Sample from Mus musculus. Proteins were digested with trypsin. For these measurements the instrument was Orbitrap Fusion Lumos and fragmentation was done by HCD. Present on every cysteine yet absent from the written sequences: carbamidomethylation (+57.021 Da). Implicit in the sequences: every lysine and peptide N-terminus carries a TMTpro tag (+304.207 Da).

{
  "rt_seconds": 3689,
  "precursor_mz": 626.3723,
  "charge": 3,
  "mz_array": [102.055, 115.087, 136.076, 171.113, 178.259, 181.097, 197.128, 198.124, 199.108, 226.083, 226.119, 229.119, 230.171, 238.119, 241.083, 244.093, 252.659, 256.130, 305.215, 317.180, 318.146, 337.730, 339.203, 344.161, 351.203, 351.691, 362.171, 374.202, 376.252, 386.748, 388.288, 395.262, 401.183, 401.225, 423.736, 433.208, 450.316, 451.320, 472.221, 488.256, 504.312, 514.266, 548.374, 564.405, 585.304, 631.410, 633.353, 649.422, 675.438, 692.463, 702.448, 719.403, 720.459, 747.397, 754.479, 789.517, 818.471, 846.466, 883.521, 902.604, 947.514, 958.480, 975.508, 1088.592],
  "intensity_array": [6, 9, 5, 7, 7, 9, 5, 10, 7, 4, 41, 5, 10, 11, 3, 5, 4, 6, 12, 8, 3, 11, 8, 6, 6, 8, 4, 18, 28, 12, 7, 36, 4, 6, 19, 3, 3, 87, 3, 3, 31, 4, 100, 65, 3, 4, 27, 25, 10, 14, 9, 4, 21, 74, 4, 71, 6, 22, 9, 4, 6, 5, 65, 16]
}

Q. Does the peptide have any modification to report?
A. No, nothing to report.

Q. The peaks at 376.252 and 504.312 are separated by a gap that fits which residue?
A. Delta = 128.060; match: glutamine (Q) (residue mass 128.059).

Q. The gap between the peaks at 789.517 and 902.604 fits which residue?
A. The match is leucine or isoleucine (L/I): gap 113.087, residue mass 113.084.

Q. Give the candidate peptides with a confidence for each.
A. AQENVELPQLK
Match probability: 99%

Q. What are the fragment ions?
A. 102.055 (imm E), 198.124 (PQ-CO internal), 226.083 (EN-H2O internal), 226.119 (PQ internal), 229.119 (VE internal), 244.093 (EN internal), 305.215 (tag ion), 339.203 (LPQ internal), 376.252 (b1), 386.748 (y4-NH3 2+), 395.262 (y4 2+), 451.320 (y1), 504.312 (b2), 564.405 (y2), 633.353 (b3), 675.438 (y3-NH3), 692.463 (y3), 719.403 (a4), 747.397 (b4), 789.517 (y4), 818.471 (a5), 846.466 (b5), 902.604 (y5), 947.514 (a6), 958.480 (b6-NH3), 975.508 (b6), 1088.592 (b7)

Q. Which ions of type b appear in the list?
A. b1, b2, b3, b4, b5, b6 and b7.

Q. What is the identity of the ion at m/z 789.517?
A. The signal at m/z 789.517 corresponds to y4, namely the last 4 residues (PQLK), charge 1+.